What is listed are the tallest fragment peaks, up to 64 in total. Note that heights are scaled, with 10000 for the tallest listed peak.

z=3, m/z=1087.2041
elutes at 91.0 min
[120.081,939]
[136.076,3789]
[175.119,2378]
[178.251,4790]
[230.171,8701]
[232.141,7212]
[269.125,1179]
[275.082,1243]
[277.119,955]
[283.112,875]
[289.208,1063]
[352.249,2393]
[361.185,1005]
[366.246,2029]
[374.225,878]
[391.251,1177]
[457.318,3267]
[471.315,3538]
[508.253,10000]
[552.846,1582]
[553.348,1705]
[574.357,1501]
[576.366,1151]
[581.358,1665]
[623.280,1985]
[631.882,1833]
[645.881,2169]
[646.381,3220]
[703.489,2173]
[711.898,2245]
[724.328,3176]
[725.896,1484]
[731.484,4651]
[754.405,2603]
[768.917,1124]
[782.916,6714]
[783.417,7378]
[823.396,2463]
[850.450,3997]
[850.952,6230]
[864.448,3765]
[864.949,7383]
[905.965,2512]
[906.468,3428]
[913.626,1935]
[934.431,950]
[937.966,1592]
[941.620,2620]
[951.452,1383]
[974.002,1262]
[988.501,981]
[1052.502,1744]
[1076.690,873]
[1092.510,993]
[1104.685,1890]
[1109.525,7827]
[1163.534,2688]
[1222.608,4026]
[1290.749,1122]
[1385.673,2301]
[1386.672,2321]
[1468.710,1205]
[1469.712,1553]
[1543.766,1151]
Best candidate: (tmt)-SGK(tmt)PIYGEC(cam)GGYM(ox)YLGTQVTDFEGR
Confidence: near certain
Precursor mass error: +5.3 ppm
Intensity explained: 75%
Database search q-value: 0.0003
Protein match: Cobyrinate a,c-diamide synthase (cbiA, Q24Q43)
Peak annotations:
- y1, 175.119
- y2, 232.141
- y3, 361.185
- y4, 508.253
- y5, 623.280
- y6, 724.328
- y7, 823.396
- y8, 951.452
- y9, 1052.502
- y10, 1109.525
- y11, 1222.608
- y12, 1385.673
- b2, 374.225
- b3, 731.484
- b3^2, 366.246
- b5, 941.620
- b5^2, 471.315
- b6, 1104.685
- b6^2, 552.846
- b7^2, 581.358
- b8, 1290.749
- b8^2, 645.881
- b9^2, 725.896
- b10^2, 754.405
- b11^2, 782.916
- b12^2, 864.448
- b13^2, 937.966
- y8-17, 934.431
- y13-64, 1468.710
- a1, 289.208
- a3, 703.489
- a5, 913.626
- a6, 1076.690
- internal-C(cam)GG, 275.082
- internal-FE, 277.119
- F immonium, 120.081
- Y immonium, 136.076
- tag ion, 230.171
- b6^2 13C, 553.348
- b8^2 13C, 646.381
- b11^2 13C, 783.417
- b12^2 13C, 864.949
- y12 13C, 1386.672
- y13-64 13C, 1469.712

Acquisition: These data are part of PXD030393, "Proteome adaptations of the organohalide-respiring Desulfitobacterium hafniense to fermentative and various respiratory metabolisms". Biological source: Desulfitobacterium hafniense DCB-2. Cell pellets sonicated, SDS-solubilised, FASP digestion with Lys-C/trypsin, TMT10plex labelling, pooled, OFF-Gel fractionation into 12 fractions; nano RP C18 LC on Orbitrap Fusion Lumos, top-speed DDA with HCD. Experimental condition: strain: DCB-2; material: cells; extract: OFF-Gel peptide fraction; fraction: 03. The proteins had been digested by trypsin. The mass spectrometer used was Orbitrap Fusion Lumos, with HCD as the fragmentation method.